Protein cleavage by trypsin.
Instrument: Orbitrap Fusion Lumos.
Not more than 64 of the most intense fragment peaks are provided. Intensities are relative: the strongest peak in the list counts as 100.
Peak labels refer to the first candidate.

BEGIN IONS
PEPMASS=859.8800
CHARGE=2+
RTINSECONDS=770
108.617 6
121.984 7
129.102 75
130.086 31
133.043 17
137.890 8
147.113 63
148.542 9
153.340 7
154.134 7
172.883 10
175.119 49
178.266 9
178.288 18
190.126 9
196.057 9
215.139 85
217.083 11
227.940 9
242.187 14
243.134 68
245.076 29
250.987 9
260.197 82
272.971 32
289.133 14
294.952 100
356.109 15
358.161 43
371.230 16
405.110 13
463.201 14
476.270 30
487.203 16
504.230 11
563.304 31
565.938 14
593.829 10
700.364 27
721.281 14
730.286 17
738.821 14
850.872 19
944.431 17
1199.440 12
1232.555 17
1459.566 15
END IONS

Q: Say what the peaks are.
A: {"y1 +K": 147.113, "y2 +L": 260.197, "y4 +SE": 476.270, "y5 +S": 563.304, "y6 +H": 700.364, "y8 +ED": 944.431, "y10 +C[Carbamidomethyl]K": 1232.555, "y12++ +DE": 738.821, "b2 +IE": 243.134, "b3 +D": 358.161, "b4 +E": 487.203, "b12": 1459.566, "b12++": 730.286, "y1-H2O": 129.102, "y1-NH3": 130.086, "y2-H2O": 242.187, "y3-H2O": 371.230, "b12-H2O++": 721.281, "a2": 215.139, "prec-H2O++": 850.872, "int SE": 217.083, "int ED": 245.076, "int C[Carbamidomethyl]K": 289.133, "int DEC[Carbamidomethyl]": 405.110, "Imm-C(cam)": 133.043}

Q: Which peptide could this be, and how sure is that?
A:
1. IEDEC[Carbamidomethyl]KEDHSSELK, probability 0.99

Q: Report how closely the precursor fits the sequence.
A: The calculated value is m/z 859.8805, and the resulting error is -0.6 ppm.

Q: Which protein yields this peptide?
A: Mediator of DNA damage checkpoint protein 1 (mdc1.L, A0A8J0TJ65), residues 1264 to 1277; it is shared, with other genes numbering 2.

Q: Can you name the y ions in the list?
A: y1, y2, y4, y5, y6, y8, y10 and y12.